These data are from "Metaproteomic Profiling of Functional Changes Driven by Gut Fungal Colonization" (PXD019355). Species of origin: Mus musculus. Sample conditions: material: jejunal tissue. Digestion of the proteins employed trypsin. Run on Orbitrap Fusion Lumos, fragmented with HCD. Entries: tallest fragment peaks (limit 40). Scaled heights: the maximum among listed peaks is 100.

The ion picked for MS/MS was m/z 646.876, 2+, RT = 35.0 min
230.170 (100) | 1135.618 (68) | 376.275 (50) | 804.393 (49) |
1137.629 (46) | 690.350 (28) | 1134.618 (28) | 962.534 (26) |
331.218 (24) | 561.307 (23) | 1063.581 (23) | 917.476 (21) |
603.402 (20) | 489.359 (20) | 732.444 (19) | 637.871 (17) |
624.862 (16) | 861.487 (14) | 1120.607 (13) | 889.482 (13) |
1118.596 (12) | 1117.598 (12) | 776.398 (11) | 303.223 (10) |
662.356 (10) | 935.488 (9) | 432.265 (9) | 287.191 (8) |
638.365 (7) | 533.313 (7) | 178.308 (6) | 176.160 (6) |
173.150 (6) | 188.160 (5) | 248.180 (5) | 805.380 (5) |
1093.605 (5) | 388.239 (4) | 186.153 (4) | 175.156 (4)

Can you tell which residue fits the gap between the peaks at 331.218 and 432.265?
The gap comes to 101.047. The residue that fits is threonine (T), residue mass 101.048.

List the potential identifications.
- (+229.16)-TTEENIK(+229.16) - 0.99

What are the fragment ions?
whole tag 230.170
y1 376.275
b5 804.393
b4 690.350
y6 962.534
b1 331.218
b3 561.307
b6 917.476
y3 603.402
y2 489.359
y4 732.444
parent-H2O²⁺ 637.871
y5 861.487
a6 889.482
a5 776.398
a1 303.223
a4 662.356
b2 432.265
parent-NH3²⁺ 638.365
a3 533.313